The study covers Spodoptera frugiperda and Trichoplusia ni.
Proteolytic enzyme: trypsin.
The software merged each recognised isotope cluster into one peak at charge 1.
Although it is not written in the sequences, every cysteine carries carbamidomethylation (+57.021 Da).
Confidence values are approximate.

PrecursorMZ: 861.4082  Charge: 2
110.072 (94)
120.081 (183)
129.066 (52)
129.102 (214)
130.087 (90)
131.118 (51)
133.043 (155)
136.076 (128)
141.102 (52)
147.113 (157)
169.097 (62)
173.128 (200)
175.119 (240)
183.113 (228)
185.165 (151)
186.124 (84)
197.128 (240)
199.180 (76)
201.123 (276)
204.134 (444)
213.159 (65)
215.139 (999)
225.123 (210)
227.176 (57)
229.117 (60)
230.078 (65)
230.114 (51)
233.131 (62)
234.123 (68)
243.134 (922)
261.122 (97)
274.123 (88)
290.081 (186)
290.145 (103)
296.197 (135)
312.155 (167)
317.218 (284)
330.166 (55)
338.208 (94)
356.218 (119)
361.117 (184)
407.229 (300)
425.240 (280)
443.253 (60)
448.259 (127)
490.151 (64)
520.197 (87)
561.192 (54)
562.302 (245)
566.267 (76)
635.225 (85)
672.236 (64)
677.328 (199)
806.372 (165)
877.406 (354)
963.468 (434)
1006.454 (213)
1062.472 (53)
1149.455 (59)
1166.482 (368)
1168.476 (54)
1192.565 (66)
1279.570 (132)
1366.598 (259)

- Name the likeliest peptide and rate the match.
  ELLSLCEAEDNMLGK (99%)

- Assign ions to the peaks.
  y1-18 129.102; y1-17 130.087; C(cam) immonium 133.043; y1 147.113; internal-LS-28 173.128; internal-LS-18 183.113; y2-18 186.124; internal-LL-28 199.180; internal-LS 201.123; y2 204.134; a2 215.139; b2-18 225.123; internal-LL 227.176; internal-DN 230.078; b2 243.134; internal-LC 274.123; internal-CE 290.081; y3 317.218; b3-18 338.208; b3 356.218; internal-CEA 361.117; b4-18 425.240; b4 443.253; y4 448.259; y5 562.302; y6 677.328; y7 806.372; y8 877.406; y9 1006.454; y10-17 1149.455; y10 1166.482; y11 1279.570; y12 1366.598

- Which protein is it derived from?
  Transcription-associated protein 1 isoform X1 (LOC118273040, A0A9R0DUG2, Spodoptera frugiperda), residues 1332 to 1346; the same sequence is also encoded elsewhere (other genes: 1).

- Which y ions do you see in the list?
  y1, y2, y3, y4, y5, y6, y7, y8, y9, y10, y11 and y12.

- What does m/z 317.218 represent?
  m/z 317.218 is identified as y3, representing the last 3 residues (LGK), charge 1+.

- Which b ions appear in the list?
  b2, b3 and b4.